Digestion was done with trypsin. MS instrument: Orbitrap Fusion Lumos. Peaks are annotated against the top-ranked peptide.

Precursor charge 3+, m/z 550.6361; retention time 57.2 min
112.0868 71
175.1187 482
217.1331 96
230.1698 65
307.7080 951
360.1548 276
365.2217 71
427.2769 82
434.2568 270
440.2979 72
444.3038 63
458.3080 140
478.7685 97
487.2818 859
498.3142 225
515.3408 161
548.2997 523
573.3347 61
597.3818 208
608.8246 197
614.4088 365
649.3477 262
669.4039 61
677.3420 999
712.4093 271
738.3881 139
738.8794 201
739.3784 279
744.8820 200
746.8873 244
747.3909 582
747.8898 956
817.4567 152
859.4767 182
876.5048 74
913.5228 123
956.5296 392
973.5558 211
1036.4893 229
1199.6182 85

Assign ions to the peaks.
112.0868 is R-NH3 immonium, 175.1187 is y1, 307.7080 is y5 2+, 360.1548 is int. PFD, 365.2217 is y6 2+, 427.2769 is y3-NH3, 434.2568 is b1, 440.2979 is int. VALR, 444.3038 is y3, 478.7685 is y8-NH3 2+, 487.2818 is y8 2+, 498.3142 is y4-NH3, 515.3408 is y4, 548.2997 is b2, 597.3818 is y5-NH3, 608.8246 is y10 2+, 614.4088 is y5, 649.3477 is a3, 677.3420 is b3, 712.4093 is y6-NH3, 738.3881 is b10 2+, 859.4767 is y7-NH3, 876.5048 is y7, 956.5296 is y8-NH3, 973.5558 is y8, 1036.4893 is b6, 1199.6182 is y10-NH3

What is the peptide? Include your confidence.
1. [TMTpro]-ENEPFDVALRR [0.99]

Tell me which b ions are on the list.
b1, b2, b3, b6 and b10.

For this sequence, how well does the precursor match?
The m/z calculates to 550.6359, so the error is +0.4 ppm.